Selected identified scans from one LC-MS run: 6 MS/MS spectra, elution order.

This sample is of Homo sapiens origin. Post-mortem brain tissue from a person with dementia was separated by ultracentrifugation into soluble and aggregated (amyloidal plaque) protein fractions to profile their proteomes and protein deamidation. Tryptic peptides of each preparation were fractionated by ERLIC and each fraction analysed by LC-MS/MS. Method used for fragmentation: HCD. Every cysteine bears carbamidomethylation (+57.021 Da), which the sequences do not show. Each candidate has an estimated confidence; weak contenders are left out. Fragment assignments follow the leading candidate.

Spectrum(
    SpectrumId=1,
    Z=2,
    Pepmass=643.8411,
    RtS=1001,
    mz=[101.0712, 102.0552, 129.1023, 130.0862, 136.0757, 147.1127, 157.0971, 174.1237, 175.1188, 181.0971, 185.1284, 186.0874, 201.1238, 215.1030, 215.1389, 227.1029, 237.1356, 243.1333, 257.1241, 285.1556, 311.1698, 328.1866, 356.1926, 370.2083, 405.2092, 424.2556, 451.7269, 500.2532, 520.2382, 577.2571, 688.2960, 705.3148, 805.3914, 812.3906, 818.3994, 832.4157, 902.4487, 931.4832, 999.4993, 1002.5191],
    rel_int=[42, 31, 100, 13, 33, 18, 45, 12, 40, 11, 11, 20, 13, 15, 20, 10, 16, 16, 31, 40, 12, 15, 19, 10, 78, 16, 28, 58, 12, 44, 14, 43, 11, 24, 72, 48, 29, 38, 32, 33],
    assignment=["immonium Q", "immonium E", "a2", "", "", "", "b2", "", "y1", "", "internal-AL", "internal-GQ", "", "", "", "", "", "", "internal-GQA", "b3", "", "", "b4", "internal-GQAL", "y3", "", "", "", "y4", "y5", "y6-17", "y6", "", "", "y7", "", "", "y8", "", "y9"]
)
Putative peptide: VGQALLQGN[Deamidated]TER, probability 99%
Calculated mass: 1285.6626 Da

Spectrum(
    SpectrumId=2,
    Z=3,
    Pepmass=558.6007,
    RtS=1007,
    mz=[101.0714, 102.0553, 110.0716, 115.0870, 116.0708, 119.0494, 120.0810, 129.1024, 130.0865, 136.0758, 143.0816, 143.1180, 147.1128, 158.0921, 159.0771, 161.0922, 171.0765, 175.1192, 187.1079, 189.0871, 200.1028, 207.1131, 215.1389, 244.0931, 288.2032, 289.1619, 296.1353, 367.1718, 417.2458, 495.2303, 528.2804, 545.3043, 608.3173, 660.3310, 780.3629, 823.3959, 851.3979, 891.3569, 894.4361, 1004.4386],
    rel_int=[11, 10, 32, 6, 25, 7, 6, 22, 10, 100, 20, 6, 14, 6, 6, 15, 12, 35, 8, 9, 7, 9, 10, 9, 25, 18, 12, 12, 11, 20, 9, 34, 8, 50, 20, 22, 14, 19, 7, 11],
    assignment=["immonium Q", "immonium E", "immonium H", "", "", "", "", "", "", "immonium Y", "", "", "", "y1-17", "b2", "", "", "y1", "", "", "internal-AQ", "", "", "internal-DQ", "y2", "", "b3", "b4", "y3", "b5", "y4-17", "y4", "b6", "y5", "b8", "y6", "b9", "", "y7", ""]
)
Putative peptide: ASHAQLGDAYDQEIR, probability 99%
Calculated mass: 1672.7805 Da | From protein: Neurofilament medium polypeptide (NEFM, P07197) | Protein's organism: Homo sapiens

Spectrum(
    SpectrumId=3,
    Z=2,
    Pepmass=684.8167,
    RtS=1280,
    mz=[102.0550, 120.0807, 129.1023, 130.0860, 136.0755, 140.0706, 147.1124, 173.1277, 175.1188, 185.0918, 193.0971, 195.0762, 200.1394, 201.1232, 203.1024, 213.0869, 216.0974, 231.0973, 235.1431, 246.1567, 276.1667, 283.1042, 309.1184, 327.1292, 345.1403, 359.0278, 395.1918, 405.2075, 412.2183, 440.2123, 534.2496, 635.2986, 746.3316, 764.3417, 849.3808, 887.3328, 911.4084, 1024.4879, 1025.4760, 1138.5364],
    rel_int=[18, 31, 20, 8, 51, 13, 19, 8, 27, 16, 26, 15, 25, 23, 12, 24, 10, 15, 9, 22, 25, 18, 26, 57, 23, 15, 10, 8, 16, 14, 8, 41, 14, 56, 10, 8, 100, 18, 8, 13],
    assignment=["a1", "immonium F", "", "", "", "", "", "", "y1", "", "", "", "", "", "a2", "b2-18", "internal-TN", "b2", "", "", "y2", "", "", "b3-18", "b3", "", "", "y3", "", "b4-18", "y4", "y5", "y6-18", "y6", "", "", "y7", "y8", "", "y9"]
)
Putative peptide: ETNLFETEETR, probability 99%
Calculated mass: 1367.6205 Da | From protein: Lysine--tRNA ligase (KARS1, Q15046) | Protein's organism: Homo sapiens

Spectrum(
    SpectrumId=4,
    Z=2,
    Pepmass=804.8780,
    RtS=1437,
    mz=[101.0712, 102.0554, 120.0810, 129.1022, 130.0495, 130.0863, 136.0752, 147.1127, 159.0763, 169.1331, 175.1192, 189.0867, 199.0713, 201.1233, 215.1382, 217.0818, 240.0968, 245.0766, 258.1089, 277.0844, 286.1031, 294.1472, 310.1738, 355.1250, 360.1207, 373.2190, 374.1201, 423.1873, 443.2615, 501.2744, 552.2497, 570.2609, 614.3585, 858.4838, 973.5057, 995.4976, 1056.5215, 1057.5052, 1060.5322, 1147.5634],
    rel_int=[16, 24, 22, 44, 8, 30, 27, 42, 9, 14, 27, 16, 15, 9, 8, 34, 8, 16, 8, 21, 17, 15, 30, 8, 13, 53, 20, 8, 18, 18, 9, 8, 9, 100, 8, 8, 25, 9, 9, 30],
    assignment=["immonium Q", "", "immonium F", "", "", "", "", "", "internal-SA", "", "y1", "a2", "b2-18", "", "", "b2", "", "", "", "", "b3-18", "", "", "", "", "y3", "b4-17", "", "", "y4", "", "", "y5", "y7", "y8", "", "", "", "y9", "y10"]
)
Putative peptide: N[Deamidated]TSSASSDPFLQPTR, probability 99%
Calculated mass: 1607.7427 Da | From protein: Auxilin (DNAJC6, O75061) | Protein's organism: Homo sapiens

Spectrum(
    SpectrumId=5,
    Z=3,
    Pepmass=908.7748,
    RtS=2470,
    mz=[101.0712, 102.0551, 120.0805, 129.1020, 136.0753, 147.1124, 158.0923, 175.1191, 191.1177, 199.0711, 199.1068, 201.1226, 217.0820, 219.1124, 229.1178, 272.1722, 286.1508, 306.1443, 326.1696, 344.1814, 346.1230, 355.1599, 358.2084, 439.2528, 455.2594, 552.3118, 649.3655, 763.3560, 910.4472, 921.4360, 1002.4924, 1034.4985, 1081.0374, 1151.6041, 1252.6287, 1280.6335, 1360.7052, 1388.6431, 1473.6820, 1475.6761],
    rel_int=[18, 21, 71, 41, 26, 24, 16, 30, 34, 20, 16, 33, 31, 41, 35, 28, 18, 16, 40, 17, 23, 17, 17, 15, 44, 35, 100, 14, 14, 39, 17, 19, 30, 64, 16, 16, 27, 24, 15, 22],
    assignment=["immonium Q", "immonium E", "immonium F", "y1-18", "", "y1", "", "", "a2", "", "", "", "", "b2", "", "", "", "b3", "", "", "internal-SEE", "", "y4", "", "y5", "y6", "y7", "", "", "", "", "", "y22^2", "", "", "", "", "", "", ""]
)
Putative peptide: FASEEPTEESEKPLTQSGGAPPPPGGK, probability 90%
Calculated mass: 2723.2926 Da | From protein: Microtubule-associated protein 1B (MAP1B, P46821) | Protein's organism: Homo sapiens

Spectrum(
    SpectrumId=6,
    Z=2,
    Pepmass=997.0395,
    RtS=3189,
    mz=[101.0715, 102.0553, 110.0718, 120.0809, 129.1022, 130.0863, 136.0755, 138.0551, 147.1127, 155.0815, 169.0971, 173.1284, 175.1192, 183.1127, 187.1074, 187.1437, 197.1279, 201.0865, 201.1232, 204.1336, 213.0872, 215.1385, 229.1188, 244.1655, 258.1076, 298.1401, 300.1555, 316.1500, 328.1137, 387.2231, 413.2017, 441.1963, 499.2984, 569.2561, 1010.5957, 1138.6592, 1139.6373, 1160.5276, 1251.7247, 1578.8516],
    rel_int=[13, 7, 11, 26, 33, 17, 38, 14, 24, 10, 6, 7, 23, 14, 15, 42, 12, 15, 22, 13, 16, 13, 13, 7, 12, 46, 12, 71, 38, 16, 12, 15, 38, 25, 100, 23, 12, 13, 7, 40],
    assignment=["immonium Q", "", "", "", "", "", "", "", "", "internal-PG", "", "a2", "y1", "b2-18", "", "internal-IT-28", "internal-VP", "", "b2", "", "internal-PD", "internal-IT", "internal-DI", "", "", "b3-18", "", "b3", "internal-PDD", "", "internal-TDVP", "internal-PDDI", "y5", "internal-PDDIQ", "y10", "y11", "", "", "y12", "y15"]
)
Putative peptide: VTDVPDDIQPITSLPGVAR, probability 90%
Calculated mass: 1992.0528 Da | From protein: Delta-aminolevulinic acid dehydratase (ALAD, P13716) | Protein's organism: Homo sapiens